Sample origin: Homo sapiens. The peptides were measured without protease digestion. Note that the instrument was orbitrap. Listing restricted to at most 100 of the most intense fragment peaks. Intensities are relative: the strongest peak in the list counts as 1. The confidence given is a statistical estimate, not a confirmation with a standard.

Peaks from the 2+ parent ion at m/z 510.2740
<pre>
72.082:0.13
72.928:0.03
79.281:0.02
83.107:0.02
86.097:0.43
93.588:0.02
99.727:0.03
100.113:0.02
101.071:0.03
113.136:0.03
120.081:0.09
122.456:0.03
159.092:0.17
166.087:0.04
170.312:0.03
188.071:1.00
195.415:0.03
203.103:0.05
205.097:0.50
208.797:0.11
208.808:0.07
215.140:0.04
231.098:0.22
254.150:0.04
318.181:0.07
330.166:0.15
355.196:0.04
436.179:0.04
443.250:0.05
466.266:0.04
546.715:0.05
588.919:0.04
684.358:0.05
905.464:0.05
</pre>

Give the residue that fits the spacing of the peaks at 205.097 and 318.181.
The observed gap, 113.084, agrees with the residue mass of leucine or isoleucine (L/I), 113.084.

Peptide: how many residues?
9 residues.

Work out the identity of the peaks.
- 205.097: y1
- 318.181: y2
- 231.098: b2
- 330.166: b3
- 443.250: b4
- 684.358: b7-H2O
- 203.103: a2
- 215.140: internal-IT
- 72.082: immonium V
- 86.097: immonium L/I
- 159.092: immonium W

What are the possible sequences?
TEVITGTLW
ID confidence: secure